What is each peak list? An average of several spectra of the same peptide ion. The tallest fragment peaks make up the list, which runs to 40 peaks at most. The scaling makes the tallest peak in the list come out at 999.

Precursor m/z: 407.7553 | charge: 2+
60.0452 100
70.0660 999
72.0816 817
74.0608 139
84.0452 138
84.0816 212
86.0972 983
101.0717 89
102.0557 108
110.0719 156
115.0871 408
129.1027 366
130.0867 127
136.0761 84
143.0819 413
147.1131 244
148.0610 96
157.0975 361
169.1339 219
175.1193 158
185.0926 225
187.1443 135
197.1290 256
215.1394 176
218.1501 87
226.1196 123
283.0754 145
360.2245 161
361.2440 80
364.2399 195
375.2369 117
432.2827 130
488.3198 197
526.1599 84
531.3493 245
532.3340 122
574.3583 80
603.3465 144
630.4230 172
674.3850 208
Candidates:
  SPVVATLK | 99%
Chemical formula: C37H67N9O11
Calculated mass: 813.4960 Da
Share of listed intensity explained: 66%
Order not fixed by the main ion series: T6-L7
Peak annotations: [(60.05, "a1"), (70.07, "immonium P"), (72.08, "immonium V"), (74.06, "immonium T"), (84.08, "immonium K-NH3"), (86.10, "immonium L/I"), (129.10, "y1-H2O"), (130.09, "y1-NH3"), (147.11, "y1"), (157.10, "a2"), (169.13, "PV-CO internal"), (185.09, "b2"), (187.14, "TL-CO internal"), (197.13, "PV internal"), (215.14, "TL internal"), (361.24, "y3"), (364.24, "y7(2+)"), (432.28, "y4"), (531.35, "y5"), (630.42, "y6")]

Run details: In terms of species, the sample is from Escherichia coli. Fragmentation technique: HCD.